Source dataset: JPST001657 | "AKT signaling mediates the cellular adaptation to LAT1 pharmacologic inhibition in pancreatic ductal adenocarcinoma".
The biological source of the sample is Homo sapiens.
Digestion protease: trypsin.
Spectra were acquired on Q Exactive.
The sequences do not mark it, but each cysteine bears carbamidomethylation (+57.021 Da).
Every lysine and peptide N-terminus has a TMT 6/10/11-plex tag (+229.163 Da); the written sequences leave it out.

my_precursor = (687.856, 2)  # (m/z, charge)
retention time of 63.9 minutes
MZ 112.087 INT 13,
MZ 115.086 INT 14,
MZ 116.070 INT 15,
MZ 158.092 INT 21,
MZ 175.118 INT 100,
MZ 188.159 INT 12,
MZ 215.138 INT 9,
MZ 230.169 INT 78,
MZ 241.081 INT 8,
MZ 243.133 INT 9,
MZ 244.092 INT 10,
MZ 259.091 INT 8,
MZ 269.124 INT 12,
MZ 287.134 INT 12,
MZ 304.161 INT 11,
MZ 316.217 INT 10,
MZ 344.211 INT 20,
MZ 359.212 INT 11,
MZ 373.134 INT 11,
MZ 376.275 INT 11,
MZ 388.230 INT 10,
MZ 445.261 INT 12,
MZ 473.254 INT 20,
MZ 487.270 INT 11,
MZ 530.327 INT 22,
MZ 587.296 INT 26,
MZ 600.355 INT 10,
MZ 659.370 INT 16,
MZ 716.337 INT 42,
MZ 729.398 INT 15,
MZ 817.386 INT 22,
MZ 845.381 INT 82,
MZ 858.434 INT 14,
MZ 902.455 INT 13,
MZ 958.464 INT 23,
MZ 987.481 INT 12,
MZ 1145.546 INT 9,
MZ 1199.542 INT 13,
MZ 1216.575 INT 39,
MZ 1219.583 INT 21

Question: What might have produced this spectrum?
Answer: EQLEEEAAAR
Probability: 0.95

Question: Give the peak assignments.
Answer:
- y1, 175.118
- y4, 388.230
- b1, 359.212
- b2, 487.270
- b3, 600.355
- b4, 729.398
- b5, 858.434
- b6, 987.481
- y1-NH3, 158.092
- imm R-NH3, 112.087
- whole tag, 230.169
Likely interfering peptide: NENEEILER [z=2] - y2 304.161, b2 473.254, y4 530.327, b3 587.296, y5 659.370, b4 716.337, b5 845.381, y7 902.455, b6 958.464